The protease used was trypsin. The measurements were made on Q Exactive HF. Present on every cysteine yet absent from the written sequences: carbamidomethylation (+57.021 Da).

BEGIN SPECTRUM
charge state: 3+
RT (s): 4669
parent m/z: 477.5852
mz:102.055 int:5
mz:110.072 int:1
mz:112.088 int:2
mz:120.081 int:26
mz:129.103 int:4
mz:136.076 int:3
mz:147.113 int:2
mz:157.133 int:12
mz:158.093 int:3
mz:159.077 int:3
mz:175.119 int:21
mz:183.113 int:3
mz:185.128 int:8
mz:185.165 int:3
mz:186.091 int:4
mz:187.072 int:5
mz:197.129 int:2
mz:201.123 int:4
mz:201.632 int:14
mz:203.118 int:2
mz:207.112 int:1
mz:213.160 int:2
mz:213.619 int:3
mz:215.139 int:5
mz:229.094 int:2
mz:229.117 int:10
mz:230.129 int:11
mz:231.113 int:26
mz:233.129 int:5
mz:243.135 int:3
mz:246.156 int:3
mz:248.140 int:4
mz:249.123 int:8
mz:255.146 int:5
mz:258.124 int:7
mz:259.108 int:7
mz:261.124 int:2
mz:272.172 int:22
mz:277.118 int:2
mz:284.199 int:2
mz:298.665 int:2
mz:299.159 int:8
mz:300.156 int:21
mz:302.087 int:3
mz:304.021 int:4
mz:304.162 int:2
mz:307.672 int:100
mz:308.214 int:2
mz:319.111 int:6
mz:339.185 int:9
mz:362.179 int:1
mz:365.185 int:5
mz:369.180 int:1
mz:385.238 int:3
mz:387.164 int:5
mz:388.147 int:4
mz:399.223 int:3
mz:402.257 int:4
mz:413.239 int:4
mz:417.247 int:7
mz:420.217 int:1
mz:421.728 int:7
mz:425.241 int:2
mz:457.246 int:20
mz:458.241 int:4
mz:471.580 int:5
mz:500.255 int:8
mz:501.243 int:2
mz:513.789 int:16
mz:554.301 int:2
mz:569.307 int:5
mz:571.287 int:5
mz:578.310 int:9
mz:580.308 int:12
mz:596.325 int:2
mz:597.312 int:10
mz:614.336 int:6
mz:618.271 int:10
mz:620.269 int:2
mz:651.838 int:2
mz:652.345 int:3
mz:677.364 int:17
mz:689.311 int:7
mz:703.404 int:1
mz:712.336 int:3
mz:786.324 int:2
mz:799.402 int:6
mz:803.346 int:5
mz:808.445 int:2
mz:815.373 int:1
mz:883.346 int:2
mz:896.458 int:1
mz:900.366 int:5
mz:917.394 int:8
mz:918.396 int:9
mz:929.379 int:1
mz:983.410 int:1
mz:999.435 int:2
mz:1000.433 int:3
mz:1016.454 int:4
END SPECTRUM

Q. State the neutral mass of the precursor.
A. Neutral mass: 1429.734 Da; formula: (m/z − 1.00728) × 3.

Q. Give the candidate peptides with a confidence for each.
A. QFELALDPDRAR
Match confidence: confident
Close rivals: none in contention

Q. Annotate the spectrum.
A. 307.672: y5^2+; 120.081: F immonium; 300.156: int(ALD); 175.119: y1; 457.246: y8^2+; 513.789: y9^2+; 201.632: y3^2+; 157.133: int(LA-CO); 229.117: int(LD); 597.312: y5-NH3; 578.310: y10^2+; 249.123: int(FE-CO); 500.255: b4-H2O; 299.159: y5-NH3^2+; 185.128: int(LA); 259.108: b2-NH3; 421.728: y7^2+; 258.124: b2-H2O; 799.402: b7-H2O; 614.336: y5; 102.055: E immonium; 471.580: p-H2O^3+; 387.164: b3-H2O; 569.307: y10-H2O^2+; 571.287: b5-H2O; 215.139: int(EL-CO); 365.185: y6^2+; 388.147: b3-NH3; 201.123: int(LD-CO); 248.140: a2; 402.257: y3; 413.239: int(LALD); 158.093: y1-NH3; 652.345: y11^2+ 13C; 246.156: y2; 243.135: int(EL); 712.336: y6-NH3; 596.325: y5-H2O; 277.118: int(FE); 651.838: y11^2+; 298.665: y5-H2O^2+; 112.088: R-NH3 immonium; 896.458: b8-H2O

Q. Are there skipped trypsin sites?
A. Cleavage did not occur after R10; the total is 1.